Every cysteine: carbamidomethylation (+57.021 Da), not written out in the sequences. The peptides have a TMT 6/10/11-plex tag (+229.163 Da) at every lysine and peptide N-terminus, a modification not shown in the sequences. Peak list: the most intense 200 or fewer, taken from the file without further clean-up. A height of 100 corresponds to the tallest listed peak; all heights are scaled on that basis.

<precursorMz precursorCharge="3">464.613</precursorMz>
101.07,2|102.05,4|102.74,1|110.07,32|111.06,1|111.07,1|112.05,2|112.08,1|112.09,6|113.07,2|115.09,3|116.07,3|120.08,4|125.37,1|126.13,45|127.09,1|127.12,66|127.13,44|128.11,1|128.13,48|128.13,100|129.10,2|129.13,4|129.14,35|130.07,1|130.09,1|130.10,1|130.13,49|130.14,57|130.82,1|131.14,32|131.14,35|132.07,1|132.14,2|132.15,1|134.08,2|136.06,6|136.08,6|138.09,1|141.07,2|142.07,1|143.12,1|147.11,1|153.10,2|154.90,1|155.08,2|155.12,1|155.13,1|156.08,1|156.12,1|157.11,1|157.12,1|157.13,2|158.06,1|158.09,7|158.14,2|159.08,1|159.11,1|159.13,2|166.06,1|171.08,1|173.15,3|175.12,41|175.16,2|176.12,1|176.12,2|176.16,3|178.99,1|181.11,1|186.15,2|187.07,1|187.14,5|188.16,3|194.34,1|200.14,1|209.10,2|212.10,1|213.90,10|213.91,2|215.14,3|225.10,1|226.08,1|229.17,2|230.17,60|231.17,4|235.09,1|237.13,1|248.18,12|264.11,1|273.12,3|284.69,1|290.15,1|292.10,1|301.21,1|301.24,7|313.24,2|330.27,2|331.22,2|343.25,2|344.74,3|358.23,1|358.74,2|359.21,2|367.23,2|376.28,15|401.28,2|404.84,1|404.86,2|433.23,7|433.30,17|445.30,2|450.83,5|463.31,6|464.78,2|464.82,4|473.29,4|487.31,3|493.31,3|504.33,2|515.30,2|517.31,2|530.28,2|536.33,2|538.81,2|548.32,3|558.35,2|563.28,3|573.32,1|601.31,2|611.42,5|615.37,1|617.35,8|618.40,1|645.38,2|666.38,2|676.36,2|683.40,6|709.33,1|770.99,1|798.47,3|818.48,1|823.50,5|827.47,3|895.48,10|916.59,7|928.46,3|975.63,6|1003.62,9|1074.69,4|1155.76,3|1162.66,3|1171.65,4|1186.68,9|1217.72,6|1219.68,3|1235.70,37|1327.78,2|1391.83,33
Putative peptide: EKLSSVDR (confidence 99%)
Formula: C54[13C]8H108N14[15N]2O19 | Bonds covered: 7 of 7 | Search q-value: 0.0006 | Precursor neutral mass: 1390.817 Da | Order not shown by the fragments: none
Fragment ions: 175.12 = y(1)+; 290.15 = y(2)+; 563.28 = y(5)+; 676.36 = y(6)+; 517.31 = y(7)++; 359.21 = b(1)+; 358.74 = b(2)++; 916.59 = b(4)+; 1003.62 = b(5)+; 1217.72 = b(7)+; 157.11 = y(1)-H2O+; 158.09 = y(1)-NH3+; 273.12 = y(2)-NH3+; 493.31 = b(5)-H2O++; 331.22 = a(1)+; 975.63 = a(5)+; 1391.83 = precursor+; 102.05 = imm. E; 112.09 = imm. R-NH3; 230.17 = cleaved tag; 126.13 = reporter ion; 127.12 = reporter ion; 127.13 = reporter ion; 128.13 = reporter ion; 128.13 = reporter ion; 129.13 = reporter ion; 129.14 = reporter ion; 130.13 = reporter ion; 130.14 = reporter ion; 131.14 = reporter ion; 131.14 = reporter ion; 132.14 = reporter ion M+1; 132.15 = reporter ion M+1; 176.12 = y(1)+ M+1; 231.17 = cleaved tag M+1

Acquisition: The sample was sourced from Homo sapiens. Conditions of this sample: material: esophageal biopsy; multiplexed: Barrett's esophagus, paired adjacent normal and non-Barrett's control biopsies. Digested with trypsin. Instrument: Q Exactive HF-X. The software merged each recognised isotope cluster into one peak at charge 1.